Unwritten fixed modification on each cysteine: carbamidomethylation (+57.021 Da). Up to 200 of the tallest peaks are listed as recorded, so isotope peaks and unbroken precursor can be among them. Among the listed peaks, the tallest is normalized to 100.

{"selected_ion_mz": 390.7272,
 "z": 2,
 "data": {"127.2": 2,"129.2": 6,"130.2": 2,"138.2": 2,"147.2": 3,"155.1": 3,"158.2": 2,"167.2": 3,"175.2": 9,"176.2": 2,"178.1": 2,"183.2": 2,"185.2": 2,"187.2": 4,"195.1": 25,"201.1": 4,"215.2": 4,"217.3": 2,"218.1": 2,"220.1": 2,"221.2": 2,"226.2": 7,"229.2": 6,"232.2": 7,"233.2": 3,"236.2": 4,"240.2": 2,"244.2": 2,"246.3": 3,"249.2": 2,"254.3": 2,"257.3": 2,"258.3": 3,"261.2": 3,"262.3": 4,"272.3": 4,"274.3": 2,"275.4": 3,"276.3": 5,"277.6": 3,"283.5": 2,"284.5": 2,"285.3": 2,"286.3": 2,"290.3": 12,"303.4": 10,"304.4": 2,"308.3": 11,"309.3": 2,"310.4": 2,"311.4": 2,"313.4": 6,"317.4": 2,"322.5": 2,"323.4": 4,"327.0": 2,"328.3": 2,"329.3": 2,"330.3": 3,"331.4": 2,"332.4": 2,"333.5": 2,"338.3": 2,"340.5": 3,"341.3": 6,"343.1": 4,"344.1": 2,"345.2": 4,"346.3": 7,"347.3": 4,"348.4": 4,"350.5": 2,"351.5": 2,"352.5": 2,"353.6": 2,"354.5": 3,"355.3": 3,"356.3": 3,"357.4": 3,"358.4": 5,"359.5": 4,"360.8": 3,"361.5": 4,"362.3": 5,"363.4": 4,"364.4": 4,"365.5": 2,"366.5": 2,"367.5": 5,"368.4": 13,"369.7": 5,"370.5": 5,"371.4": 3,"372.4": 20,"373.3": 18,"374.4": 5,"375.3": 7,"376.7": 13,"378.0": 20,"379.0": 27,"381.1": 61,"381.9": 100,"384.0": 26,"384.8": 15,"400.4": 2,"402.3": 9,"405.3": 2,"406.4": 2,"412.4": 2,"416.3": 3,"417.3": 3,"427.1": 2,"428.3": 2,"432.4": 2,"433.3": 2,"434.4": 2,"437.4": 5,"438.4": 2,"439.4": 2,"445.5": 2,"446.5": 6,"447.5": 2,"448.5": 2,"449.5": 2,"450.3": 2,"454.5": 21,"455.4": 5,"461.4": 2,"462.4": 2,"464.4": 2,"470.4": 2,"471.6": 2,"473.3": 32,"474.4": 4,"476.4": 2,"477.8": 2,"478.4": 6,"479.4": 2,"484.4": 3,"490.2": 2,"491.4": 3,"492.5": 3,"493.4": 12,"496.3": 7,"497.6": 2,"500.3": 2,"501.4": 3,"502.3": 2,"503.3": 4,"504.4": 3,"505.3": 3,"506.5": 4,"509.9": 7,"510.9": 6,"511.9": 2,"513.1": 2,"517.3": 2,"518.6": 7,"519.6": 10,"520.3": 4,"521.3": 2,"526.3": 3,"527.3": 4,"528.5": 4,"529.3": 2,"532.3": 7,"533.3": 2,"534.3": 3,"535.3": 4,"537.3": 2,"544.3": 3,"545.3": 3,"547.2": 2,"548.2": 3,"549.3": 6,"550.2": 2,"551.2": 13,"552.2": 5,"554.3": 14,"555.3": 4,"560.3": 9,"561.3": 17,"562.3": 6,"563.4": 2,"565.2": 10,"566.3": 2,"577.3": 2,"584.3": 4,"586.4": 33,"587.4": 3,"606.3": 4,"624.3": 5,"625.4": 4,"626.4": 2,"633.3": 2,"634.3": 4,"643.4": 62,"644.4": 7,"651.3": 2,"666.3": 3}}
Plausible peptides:
1) HGLAVGAR (99%)
Calculated mass: 779.4402 Da
Error: -0.5 ppm
Bond coverage: 7 of 7
From protein: CNNM transmembrane domain-containing protein (A0A8W8IMY0)
Position in protein: 264-271
Neutral mass: 779.440 Da
Order not fixed by the main ion series: none
Marked peaks: 381.9 [precursor-H2O^2]; 643.4 [y7]; 586.4 [y6]; 473.3 [y5]; 195.1 [b2]; 290.3 [b3-H2O]; 308.3 [b3]; 303.4 [y3]; 402.3 [y4]; 175.2 [y1]; 644.4 [y7 M+1]; 474.4 [y5 M+1]; 587.4 [y6 M+1]; 167.2 [a2]; 246.3 [y2]

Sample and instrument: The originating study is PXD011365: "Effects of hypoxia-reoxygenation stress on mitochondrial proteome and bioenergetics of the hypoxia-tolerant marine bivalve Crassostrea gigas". Sample from Magallana gigas. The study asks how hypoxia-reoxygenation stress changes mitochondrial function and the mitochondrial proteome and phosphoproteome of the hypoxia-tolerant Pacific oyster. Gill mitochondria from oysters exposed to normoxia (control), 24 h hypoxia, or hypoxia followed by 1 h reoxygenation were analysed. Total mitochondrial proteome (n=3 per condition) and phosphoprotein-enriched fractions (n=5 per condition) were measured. The sample: material: gill mitochondria; extract: phosphoprotein-enriched mitochondrial proteins. The enzyme used for digestion was trypsin. Low-resolution MS/MS; allow 0.5 m/z on fragment masses.